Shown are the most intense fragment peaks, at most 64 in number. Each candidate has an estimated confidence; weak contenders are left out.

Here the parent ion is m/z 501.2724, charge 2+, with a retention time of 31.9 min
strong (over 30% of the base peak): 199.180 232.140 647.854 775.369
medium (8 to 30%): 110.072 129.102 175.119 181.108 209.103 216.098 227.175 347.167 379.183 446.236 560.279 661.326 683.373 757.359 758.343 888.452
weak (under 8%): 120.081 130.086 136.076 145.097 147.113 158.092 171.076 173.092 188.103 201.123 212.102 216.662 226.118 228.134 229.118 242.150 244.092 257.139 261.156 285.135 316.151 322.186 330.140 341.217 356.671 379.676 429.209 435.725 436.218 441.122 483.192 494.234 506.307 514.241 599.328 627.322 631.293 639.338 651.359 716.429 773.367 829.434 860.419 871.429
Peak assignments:
175.119 y1
232.140 y2
347.167 y3
446.236 y4
560.279 y5
661.326 y6
775.369 y7
888.452 y8
227.175 b2
341.217 b3
158.092 y1-NH3
330.140 y3-NH3
429.209 y4-NH3
757.359 y7-H2O
758.343 y7-NH3
379.183 y7-H2O++
379.676 y7-NH3++
871.429 y8-NH3
435.725 y8-H2O++
436.218 y8-NH3++
199.180 a2
188.103 internal NT-CO
216.098 internal NT
228.134 internal LN
Best hit: LLNTNVDGR
Certainty: 99%
Mods: none; Monoisotopic mass: 1000.5302 Da; Matched intensity: 65%; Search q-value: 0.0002; From protein: 40s ribosomal protein s18 (A0A0F7SU66); Residues: 76-84; Protein's organism: Phaffia rhodozyma

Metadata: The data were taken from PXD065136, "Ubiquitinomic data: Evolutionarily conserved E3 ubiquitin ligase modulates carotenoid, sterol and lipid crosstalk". Organism(s): Phaffia rhodozyma. The sample: strain: CBS 6938; genotype: wild type; material: cells; time: 12 h culture; extract: K-ε-GG ubiquitin remnant peptide enrichment. The proteins had been digested by trypsin. The instrument was Q Exactive HF-X, and the fragmentation method was HCD.